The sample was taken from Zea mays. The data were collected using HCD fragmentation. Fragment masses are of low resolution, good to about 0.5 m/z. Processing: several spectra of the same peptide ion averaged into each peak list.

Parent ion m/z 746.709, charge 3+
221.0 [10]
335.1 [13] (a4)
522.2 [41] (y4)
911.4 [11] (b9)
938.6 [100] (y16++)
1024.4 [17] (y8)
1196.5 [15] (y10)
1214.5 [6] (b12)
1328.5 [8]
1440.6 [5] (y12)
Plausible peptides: {"GAPHPPQLLMGDTWSKPYSR": "90%"}
Mods: none; Formula: C101H152N28O28S; Calculated monoisotopic mass: 2237.1052 Da; Share of listed intensity explained: 92%; Bond coverage: 6 of 19; Order not fixed by the main ion series: G1-H4, P5-L8, G11-D12, T13-K16, P17-R20